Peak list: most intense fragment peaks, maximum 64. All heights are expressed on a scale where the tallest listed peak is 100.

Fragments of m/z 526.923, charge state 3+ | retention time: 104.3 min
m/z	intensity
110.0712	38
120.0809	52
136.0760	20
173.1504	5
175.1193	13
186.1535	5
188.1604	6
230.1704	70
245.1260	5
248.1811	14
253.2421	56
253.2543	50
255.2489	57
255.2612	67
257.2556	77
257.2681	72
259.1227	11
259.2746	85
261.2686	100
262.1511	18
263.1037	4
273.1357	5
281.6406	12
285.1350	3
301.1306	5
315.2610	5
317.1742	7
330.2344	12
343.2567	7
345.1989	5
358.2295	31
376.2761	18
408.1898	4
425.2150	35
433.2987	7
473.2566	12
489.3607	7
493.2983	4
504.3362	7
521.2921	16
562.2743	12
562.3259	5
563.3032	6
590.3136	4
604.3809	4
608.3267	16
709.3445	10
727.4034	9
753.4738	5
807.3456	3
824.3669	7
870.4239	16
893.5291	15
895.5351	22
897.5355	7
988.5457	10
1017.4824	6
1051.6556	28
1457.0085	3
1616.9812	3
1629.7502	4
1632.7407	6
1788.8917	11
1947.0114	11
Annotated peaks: y1 = 175.1193, y2 = 262.1511, y3 = 425.2150, y4 = 562.2743, y4^2+ = 281.6406, y5 = 709.3445, y6 = 824.3669, b1 = 358.2295, b2 = 521.2921, b3 = 608.3267, b5 = 870.4239, b6 = 1017.4824, y2-NH3 = 245.1260, y3-NH3 = 408.1898, y6-NH3 = 807.3456, b3-H2O = 590.3136, a1 = 330.2344, a2 = 493.2983, imm. H = 110.0712, imm. F = 120.0809, imm. Y = 136.0760, whole tag = 230.1704
Top candidate: [TMT6plex]-QYSFN[Deamidated]FHYSR
Confidence in the match: 99%
Elemental formula: C71[13C]4H100N17[15N]O20 | Theoretical neutral mass: 1577.7466 Da | Share of listed intensity explained: 32% | From protein: Vitellogenin (MGAL_10B083961, A0A8B6F3S5) | Location: 1251-1260 | Taxon: Mytilus galloprovincialis

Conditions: Organism of origin: Mytilus galloprovincialis. Sample conditions: material: oocytes; multiplexed conditions: seawater control, DMSO 1.5 M, ethylene glycol 1.5 M, each cryoprotectant with flash freezing or monitored slow freezing; fraction: 6. The peptides come from proteins digested with trypsin. Which instrument? LTQ Orbitrap Elite.